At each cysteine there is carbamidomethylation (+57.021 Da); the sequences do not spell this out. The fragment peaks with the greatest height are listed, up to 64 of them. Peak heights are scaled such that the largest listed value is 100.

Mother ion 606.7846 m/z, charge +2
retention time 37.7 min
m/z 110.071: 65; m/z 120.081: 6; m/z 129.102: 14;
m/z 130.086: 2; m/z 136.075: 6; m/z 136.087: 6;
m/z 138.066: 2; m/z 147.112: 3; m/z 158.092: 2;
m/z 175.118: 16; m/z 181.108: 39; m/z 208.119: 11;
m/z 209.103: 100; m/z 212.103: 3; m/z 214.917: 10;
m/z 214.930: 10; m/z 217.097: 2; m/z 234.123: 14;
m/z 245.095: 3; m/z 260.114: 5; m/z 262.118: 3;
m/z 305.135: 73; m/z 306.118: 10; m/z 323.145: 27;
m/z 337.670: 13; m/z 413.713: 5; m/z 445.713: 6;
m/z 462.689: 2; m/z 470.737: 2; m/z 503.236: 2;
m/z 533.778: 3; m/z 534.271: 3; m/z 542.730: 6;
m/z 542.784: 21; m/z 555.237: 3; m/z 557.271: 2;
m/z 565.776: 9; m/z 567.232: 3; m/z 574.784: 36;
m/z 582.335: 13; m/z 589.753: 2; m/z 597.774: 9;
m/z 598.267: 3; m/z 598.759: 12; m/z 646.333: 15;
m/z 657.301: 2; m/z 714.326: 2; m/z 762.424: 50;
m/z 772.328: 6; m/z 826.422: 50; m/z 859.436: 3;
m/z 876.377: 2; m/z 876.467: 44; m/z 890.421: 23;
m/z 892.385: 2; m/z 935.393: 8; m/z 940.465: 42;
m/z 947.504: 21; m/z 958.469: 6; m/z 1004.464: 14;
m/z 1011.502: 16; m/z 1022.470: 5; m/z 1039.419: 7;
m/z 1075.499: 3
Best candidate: HANPM[Oxidation]PNLM[Oxidation]R
Estimated confidence: 98%
Mods: oxidation on M5 and oxidation on M9 | Elemental formula: C49H81N17O15S2 | Error: +0.6 ppm | Cleavages seen: 5 of 9 | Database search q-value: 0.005 | Measured neutral mass: 1211.555 Da | Order not fixed by the main ion series: P4-M5, P6-M9
Fragment annotation:
ion	m/z
immonium H	110.071
y1-NH3	158.092
y1	175.118
a2	181.108
b2	209.103
internal-NP	212.103
internal-PM[Oxidation]	245.095
b3-H2O	305.135
b3-NH3	306.118
b3	323.145
y7-CH4SO++	413.713
y7++	445.713
b5-CH4SO	503.236
b5	567.232
precursor-CH4SO++	574.784
y5-CH4SO	582.335
precursor-H2O++	597.774
precursor-NH3++	598.267
y5	646.333
b7-CH4SO	714.326
y7-CH4SO	826.422
y7	890.421
y8-CH4SO	940.465
y8	1004.464
y9-CH4SO	1011.502
y9	1075.499

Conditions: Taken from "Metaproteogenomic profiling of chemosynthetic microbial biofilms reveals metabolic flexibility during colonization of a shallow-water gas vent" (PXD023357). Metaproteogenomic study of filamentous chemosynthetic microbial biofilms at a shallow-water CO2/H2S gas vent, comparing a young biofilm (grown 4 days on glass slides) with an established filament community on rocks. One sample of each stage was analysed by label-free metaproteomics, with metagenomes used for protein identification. Conditions of this sample: organism: microbial mat metagenome (Epsilon- and Gammaproteobacteria); material: filamentous microbial biofilm; setting: shallow-water marine gas vent, about 3 m depth; extract: total protein, Laemmli buffer and urea, in-gel trypsin digest; method: label-free nanoLC-MS/MS, C18, Q Exactive HF, data-dependent acquisition. Peptides were generated by digestion with trypsin.